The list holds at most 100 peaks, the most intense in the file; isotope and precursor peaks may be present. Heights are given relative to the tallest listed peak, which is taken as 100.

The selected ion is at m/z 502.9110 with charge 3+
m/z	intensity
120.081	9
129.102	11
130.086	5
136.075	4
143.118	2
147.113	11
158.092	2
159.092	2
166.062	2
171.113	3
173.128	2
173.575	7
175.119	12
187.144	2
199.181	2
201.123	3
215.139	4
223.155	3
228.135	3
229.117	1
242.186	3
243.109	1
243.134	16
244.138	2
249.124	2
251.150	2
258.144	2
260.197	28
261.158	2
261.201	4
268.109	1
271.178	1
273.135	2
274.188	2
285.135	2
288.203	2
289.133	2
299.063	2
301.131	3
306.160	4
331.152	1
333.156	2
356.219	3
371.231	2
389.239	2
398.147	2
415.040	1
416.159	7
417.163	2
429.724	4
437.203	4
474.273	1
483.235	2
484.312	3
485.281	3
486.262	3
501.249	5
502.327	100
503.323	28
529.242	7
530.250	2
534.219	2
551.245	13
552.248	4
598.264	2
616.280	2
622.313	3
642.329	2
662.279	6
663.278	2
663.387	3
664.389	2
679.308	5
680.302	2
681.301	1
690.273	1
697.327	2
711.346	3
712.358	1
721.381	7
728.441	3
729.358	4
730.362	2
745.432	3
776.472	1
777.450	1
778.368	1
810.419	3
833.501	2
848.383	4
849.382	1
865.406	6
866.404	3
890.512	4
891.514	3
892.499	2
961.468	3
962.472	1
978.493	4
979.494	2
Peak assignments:
136.075,Y immonium
158.092,y1-NH3
175.119,y1
201.123,a2
229.117,b2
289.133,y2-NH3
306.160,y2
416.159,internal DYH
417.163,internal DYH isotope
437.203,y3
501.249,a4
529.242,b4
530.250,b4 isotope
534.219,y4-NH3
551.245,y4
552.248,y4 isotope
642.329,b5
662.279,y5-NH3
663.278,y5-NH3 isotope
679.308,y5
697.327,y11++
711.346,b6-H2O
729.358,b6
730.362,b6 isotope
778.368,y6
810.419,b7-H2O
848.383,y7-NH3
849.382,y7-NH3 isotope
865.406,y7
866.404,y7 isotope
961.468,y8-NH3
962.472,y8-NH3 isotope
978.493,y8
979.494,y8 isotope
Match: LDYHISVQNMMR
Posterior probability: 0.99
Runners-up: none found
Modified residues: none
Chemical formula: C64H103N19O19S2
Monoisotopic mass: 1505.7119 Da
Mass error: -0.5 ppm
Bonds covered: 10 of 11
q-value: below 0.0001
Stretches of unproven order: Y3-H4

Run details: Species: Mus musculus. Recorded for this sample: material: lacrimal gland; strain: NOR/LtJ (NOD-derived); health: Sjögren's disease model (dry eye); time: 38 weeks of age; extract: urea lysate, S-Trap tryptic digest. Enzyme: trypsin. Mass spectrometer Orbitrap Fusion ETD, fragmentation HCD.